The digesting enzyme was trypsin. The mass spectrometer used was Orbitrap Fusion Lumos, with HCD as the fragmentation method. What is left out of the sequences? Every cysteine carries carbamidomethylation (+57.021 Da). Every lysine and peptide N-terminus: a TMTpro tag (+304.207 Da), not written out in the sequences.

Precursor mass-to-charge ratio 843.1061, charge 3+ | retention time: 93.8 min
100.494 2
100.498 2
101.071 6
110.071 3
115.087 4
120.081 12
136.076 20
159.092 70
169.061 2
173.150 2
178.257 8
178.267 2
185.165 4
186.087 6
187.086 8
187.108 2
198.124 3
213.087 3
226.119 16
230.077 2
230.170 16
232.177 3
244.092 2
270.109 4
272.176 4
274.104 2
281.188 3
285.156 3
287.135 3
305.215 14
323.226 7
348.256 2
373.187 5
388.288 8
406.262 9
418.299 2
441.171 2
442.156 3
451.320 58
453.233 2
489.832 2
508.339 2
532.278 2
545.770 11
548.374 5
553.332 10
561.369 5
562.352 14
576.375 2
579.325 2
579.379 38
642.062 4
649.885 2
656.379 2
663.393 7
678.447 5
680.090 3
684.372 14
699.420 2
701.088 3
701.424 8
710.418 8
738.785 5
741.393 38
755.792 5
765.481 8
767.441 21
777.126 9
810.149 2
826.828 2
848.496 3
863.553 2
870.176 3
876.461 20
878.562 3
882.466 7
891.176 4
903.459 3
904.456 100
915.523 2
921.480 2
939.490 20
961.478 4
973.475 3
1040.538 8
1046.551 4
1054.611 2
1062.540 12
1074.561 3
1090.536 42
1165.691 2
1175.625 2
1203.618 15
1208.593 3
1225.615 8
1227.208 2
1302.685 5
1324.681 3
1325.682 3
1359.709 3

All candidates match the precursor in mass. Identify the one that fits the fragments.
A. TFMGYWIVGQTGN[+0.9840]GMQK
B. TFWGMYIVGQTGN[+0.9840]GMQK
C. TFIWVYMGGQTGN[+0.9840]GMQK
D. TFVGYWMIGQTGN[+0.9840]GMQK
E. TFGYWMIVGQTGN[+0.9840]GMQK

A

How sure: 99%
Peak assignments: 451.320: y1 | 579.379: y2 | 710.418: y3 | 767.441: y4 | 882.466: y5 | 939.490: y6 | 1040.538: y7 | 1225.615: y9 | 1324.681: y10 | 406.262: b1 | 553.332: b2 | 684.372: b3 | 741.393: b4 | 904.456: b5 | 1090.536: b6 | 1203.618: b7 | 1302.685: b8 | 1359.709: b9 | 561.369: y2-H2O | 562.352: y2-NH3 | 1208.593: y9-NH3 | 656.379: a3 | 876.461: a5 | 1062.540: a6 | 1175.625: a7 | 186.087: int(GQ) | 230.077: int(GN[+0.9840]G) | 274.104: int(TGN[+0.9840]) | 285.156: int(VGQ) | 287.135: int(GQT) | 101.071: Imm-Q | 120.081: Imm-F | 136.076: Imm-Y | 159.092: Imm-W | 305.215: tag ion | 1325.682: y10 iso1